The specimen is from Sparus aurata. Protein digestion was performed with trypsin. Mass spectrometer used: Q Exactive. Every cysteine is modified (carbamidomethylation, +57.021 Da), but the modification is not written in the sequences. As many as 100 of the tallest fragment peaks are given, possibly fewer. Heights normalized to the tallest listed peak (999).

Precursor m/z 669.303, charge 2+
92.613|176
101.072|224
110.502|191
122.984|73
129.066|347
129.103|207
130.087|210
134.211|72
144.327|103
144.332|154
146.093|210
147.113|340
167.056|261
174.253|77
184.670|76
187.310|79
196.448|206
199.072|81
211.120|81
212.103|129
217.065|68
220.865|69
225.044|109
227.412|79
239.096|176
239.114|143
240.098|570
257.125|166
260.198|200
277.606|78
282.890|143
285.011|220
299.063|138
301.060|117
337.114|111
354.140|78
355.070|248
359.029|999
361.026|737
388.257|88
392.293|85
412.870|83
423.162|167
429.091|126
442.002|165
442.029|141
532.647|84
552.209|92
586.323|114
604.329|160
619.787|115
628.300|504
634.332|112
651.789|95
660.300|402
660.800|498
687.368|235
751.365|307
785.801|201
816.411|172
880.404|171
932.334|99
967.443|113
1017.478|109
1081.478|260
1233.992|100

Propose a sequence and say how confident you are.
1. QQNSEM(+15.99)SEQLK (0.99)

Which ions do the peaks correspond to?
101.072 (a(1)), 129.103 (y(1)-H2O), 130.087 (y(1)-NH3), 147.113 (y(1)), 239.114 (b(2)-H2O), 240.098 (b(2)-NH3), 257.125 (b(2)), 260.198 (y(2)), 354.140 (b(3)-NH3), 388.257 (y(3)), 586.323 (y(5)-H2O), 604.329 (y(5)), 660.300 (p-H2O^2+), 660.800 (p-NH3^2+), 687.368 (y(6)-CH4SO), 751.365 (y(6)), 816.411 (y(7)-CH4SO), 880.404 (y(7)), 932.334 (b(8)-H2O), 967.443 (y(8)), 1081.478 (y(9))

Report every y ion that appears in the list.
y1, y2, y3, y5, y6, y7, y8 and y9.

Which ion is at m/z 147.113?
m/z 147.113 is identified as y(1), representing the last residue (K), charge 1+.